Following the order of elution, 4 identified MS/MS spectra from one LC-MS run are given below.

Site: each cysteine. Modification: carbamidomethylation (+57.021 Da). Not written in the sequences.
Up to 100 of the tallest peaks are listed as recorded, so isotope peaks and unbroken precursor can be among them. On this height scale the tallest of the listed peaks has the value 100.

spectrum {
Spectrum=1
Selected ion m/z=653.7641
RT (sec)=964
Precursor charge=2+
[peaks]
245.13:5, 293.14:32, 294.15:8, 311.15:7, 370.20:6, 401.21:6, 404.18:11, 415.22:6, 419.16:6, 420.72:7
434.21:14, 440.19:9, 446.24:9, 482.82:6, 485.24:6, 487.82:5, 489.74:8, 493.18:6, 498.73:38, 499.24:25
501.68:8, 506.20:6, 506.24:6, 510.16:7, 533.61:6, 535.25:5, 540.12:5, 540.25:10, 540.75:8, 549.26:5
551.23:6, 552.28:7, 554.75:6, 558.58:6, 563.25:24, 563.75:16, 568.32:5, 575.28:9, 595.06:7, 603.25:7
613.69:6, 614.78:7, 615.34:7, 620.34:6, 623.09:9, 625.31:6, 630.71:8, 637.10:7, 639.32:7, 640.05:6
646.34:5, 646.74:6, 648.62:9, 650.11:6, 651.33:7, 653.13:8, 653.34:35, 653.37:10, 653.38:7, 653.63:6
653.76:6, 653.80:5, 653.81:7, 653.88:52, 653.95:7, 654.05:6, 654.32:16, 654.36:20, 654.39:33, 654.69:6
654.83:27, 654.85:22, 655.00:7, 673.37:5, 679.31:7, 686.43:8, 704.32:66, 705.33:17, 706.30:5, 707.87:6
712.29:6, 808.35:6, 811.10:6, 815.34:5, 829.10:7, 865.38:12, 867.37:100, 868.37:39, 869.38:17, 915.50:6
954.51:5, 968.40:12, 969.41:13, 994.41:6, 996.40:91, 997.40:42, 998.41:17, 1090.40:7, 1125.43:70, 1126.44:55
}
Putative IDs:
  GMTREEYEEY: 99%
Chemical formula: C55H79N13O22S | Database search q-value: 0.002
Peak annotations:
y2: 311.15
y3: 440.19
y4: 603.25
b4: 446.24
b5: 575.28
b6: 704.32
b7: 867.37
b7²⁺: 434.21
b8: 996.40
b8²⁺: 498.73
b9: 1125.43
b9²⁺: 563.25
b6-H2O: 686.43
a8: 968.40
b6 M+1: 705.33
b7 M+1: 868.37
b8 M+1: 997.40
b9 M+1: 1126.44

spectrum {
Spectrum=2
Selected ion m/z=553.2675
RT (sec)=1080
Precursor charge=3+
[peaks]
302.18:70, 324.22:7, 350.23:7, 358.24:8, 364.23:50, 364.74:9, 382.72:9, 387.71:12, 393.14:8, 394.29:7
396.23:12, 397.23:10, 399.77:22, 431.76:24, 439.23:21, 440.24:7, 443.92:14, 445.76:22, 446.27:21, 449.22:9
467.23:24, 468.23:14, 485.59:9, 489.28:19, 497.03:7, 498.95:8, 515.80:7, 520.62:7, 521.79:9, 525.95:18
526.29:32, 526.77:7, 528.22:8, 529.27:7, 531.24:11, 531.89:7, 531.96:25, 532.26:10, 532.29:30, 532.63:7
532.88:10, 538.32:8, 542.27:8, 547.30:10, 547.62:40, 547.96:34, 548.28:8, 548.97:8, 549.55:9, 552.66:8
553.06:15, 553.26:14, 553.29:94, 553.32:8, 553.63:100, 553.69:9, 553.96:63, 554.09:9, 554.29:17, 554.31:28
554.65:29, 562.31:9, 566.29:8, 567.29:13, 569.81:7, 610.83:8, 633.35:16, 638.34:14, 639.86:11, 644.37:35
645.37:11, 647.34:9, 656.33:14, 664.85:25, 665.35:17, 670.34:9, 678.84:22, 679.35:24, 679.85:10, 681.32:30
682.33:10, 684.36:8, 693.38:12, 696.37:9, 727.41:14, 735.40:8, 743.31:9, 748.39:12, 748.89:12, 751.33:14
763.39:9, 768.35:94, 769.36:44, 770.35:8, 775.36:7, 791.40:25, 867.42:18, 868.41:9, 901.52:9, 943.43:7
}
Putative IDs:
  KRIMDM[Oxidation]VSNQHPW: 90%
  KRIM[Oxidation]DMVSNQHPW: 10%
Chemical formula: C71H112N22O20S2 | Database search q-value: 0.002
Peak annotations (best match):
y2: 302.18
y3: 439.23
y4: 567.29
y5: 681.32
y6: 768.35
y7: 867.42
b5: 644.37
b6: 791.40
b6²⁺: 396.23
b7²⁺: 445.76
b8²⁺: 489.28
b12²⁺: 727.41
parent-H2O³⁺: 547.62
y3 M+1: 440.24
b5 M+1: 645.37
y5 M+1: 682.33
y6 M+1: 769.36
y7 M+1: 868.41

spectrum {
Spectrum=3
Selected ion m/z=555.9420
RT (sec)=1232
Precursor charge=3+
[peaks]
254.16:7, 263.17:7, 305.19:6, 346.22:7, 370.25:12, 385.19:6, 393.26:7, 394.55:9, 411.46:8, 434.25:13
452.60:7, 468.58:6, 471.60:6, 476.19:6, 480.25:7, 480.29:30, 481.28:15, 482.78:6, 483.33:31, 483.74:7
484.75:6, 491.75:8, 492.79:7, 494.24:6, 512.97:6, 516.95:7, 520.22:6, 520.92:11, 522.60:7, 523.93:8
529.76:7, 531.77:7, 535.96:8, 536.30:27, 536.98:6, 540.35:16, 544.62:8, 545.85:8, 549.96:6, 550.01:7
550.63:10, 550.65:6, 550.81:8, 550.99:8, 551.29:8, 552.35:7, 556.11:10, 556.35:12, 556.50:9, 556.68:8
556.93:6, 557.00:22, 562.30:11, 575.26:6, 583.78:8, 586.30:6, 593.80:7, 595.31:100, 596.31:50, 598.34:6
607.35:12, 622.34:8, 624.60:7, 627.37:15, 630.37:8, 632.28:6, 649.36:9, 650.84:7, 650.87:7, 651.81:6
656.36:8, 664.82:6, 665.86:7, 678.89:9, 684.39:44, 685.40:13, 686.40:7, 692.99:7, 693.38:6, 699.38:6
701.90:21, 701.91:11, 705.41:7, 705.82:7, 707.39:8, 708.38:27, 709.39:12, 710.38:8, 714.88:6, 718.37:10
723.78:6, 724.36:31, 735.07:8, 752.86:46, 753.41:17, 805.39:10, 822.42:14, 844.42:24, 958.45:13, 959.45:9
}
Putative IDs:
  NRVIGSGCNLDSARF: 99%
Chemical formula: C68H112N24O23S | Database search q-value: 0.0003
Peak annotations:
y3: 393.26
y4: 480.29
y5: 595.31
y6: 708.38
y7: 822.42
y8²⁺: 491.75
y9²⁺: 520.22
b3: 370.25
b4: 483.33
b5: 540.35
b6: 627.37
b7: 684.39
b8: 844.42
b9: 958.45
b10²⁺: 536.30
b11²⁺: 593.80
y7-NH3: 805.39
b2-NH3: 254.16
y5 M+1: 596.31
b7 M+1: 685.40
y6 M+1: 709.39
b9 M+1: 959.45

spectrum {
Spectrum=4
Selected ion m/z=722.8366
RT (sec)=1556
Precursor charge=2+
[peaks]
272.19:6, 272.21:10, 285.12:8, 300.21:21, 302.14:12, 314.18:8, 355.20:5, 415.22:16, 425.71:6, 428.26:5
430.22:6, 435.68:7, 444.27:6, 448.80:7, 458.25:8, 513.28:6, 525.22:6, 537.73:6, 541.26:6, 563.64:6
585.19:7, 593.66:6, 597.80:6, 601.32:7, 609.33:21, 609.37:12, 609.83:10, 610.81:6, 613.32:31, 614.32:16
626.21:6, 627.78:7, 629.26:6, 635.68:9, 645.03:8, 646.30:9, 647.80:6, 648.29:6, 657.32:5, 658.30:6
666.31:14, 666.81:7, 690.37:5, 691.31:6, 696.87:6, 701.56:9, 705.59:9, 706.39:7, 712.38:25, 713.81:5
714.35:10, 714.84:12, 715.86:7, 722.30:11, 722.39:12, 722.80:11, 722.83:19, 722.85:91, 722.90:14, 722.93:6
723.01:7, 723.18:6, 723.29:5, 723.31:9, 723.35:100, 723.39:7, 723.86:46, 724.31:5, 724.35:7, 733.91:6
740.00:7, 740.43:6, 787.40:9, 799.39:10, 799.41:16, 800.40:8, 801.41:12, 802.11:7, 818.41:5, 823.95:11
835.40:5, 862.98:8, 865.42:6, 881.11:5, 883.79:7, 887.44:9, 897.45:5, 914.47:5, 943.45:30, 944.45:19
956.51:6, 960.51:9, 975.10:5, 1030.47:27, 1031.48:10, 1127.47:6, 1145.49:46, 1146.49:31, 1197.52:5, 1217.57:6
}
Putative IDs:
  LWDSGSSVGEITGH: 99%
Chemical formula: C62H93N17O23 | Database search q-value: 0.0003
Peak annotations:
y3: 314.18
y6: 613.32
y7: 712.38
y8: 799.41
y10: 943.45
y11: 1030.47
y12: 1145.49
y13²⁺: 666.31
b2: 300.21
b3: 415.22
b6: 646.30
y12-H2O: 1127.47
b5-H2O: 541.26
a2: 272.21
parent-H2O²⁺: 713.81
y6 M+1: 614.32
y8 M+1: 800.40
y10 M+1: 944.45
y11 M+1: 1031.48
y12 M+1: 1146.49

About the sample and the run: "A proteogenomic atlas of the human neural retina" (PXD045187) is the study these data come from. The sample was sourced from Homo sapiens. Recorded for this sample: material: neural retina; clinical group: healthy (no visual impairment). The protease used was chymotrypsin. The experiment used timsTOF Pro 2 as its mass spectrometer. Fragment masses are of low resolution, good to about 0.5 m/z.